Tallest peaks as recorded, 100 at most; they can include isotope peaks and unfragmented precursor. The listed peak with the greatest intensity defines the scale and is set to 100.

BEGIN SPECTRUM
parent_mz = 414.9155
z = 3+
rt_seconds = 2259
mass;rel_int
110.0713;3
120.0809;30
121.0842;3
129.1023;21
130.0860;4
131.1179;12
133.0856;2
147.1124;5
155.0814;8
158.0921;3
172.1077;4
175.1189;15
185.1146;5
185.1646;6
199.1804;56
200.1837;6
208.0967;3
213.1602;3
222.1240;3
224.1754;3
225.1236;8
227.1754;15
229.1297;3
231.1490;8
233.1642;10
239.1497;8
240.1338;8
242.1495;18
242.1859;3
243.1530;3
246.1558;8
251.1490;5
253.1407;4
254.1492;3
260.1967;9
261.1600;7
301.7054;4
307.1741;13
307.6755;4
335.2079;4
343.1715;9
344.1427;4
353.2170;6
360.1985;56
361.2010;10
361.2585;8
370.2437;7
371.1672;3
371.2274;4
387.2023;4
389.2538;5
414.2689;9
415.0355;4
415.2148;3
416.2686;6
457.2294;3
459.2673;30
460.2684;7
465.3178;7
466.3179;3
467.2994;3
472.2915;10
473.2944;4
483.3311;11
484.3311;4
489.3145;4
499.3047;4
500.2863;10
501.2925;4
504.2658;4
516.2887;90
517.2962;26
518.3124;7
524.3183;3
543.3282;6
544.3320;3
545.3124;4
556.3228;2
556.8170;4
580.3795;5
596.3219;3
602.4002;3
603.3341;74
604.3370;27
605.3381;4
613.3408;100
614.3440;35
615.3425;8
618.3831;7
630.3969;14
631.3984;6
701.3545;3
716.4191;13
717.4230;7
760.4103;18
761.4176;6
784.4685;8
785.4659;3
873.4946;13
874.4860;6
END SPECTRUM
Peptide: LQKIFPGVNAR - 0.99
Explained intensity: 57%
Cleavages seen: 9 of 10
Source protein: Ubiquitin-like modifier-activating enzyme ATG7 (ATG7, O95352)
Location: 421-431
Protein's organism: Homo sapiens
Precursor neutral mass: 1241.725 Da
Peak identities: 175.1189 is y1 +R, 246.1558 is y2 +A, 360.1985 is y3 +N, 459.2673 is y4 +V, 516.2887 is y5 +G, 613.3408 is y6 +P, 307.1741 is y6^2, 760.4103 is y7 +F, 873.4946 is y8 +I, 242.1495 is b2 +LQ, 370.2437 is b3 +K, 483.3311 is b4 +I, 630.3969 is b5 +F, 784.4685 is b7 +PG, 158.0921 is y1-17, 229.1297 is y2-17, 343.1715 is y3-17, 556.8170 is y10-17^2, 225.1236 is b2-17, 353.2170 is b3-17, 465.3178 is b4-18, 233.1642 is b4-18^2, 602.4002 is a5, 155.0814 is PG internal, 242.1859 is KI internal, 254.1492 is PGV internal, 261.1600 is IF internal, 389.2538 is KIF internal, 120.0809 is imm F, 121.0842 is imm F+i, 243.1530 is b2+i, 307.6755 is y6^2+i, 361.2010 is y3+i, 460.2684 is y4+i, 466.3179 is b4-18+i, 484.3311 is b4+i, 517.2962 is y5+i, 614.3440 is y6+i, 615.3425 is y6+2i, 631.3984 is b5+i, 761.4176 is y7+i, 785.4659 is b7+i

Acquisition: The sample originates from Homo sapiens. Protease used: trypsin. The spectra were recorded with HCD fragmentation.